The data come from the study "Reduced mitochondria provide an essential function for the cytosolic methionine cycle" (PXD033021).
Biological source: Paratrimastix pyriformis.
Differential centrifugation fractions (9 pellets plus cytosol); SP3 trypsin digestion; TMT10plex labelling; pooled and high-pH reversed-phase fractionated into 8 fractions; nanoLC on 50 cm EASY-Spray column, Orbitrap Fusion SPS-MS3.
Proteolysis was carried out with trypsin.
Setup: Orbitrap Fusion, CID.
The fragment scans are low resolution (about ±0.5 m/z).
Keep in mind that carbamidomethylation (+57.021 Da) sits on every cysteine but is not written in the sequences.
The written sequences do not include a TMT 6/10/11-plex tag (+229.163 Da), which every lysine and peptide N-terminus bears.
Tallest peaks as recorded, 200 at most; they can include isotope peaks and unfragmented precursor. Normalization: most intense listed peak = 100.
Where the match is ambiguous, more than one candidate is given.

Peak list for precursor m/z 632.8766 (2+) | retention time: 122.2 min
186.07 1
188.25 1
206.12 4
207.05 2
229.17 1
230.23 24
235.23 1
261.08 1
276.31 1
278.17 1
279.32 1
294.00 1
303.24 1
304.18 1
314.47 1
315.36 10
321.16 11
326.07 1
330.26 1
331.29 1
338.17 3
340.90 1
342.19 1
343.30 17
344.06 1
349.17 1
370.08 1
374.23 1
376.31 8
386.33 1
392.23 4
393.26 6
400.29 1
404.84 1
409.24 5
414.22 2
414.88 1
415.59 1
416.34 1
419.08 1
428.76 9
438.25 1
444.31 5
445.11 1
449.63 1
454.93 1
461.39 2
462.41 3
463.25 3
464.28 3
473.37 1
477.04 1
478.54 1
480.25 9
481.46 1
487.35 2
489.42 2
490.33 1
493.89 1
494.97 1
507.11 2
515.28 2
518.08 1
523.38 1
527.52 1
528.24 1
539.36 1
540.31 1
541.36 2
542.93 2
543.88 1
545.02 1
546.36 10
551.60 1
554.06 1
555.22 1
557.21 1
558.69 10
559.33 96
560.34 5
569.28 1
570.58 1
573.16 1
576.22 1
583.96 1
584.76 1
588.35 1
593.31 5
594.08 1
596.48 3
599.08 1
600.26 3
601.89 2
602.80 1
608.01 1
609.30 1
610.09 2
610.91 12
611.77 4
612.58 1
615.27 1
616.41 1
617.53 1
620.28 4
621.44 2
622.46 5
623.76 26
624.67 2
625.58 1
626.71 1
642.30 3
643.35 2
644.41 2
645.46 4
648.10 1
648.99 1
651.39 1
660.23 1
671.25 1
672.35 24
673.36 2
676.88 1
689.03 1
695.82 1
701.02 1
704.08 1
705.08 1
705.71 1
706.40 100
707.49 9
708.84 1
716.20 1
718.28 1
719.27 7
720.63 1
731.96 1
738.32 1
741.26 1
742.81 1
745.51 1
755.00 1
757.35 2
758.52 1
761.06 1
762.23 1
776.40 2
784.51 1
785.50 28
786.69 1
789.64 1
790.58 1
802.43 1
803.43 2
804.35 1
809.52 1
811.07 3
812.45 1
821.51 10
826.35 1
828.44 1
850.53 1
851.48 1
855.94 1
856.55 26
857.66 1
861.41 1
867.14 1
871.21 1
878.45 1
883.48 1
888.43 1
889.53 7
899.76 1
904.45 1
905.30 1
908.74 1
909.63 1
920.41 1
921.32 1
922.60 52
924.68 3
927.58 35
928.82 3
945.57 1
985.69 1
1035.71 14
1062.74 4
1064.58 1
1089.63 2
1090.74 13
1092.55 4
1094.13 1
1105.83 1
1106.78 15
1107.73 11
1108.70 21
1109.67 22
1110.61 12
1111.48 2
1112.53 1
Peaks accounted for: 338.17 y2+, 409.24 y3+, 480.25 y4+, 593.31 y5+, 706.40 y6+, 821.51 y7+, 922.60 y8+, 343.30 b1+, 444.31 b2+, 559.33 b3+, 672.35 b4+, 785.50 b5+, 856.55 b6+, 927.58 b7+, 1090.74 b8+, 321.16 y2-NH3+, 392.23 y3-NH3+, 463.25 y4-NH3+, 315.36 a1+, 1062.74 a8+, 623.76 parent-H2O++, 560.34 b3+ M+1, 673.36 b4+ M+1, 707.49 y6+ M+1, 786.69 b5+ M+1, 857.66 b6+ M+1
ID: ITDLIAAYR, probability 0.99
Modifications: only the fixed ones
Elemental formula: C55[13C]4H98N13[15N]O16
Monoisotopic mass: 1263.7390 Da
Matched intensity: 58%
Bonds covered: 8 of 8
Species: Paratrimastix pyriformis
Observed mass: 1263.739 Da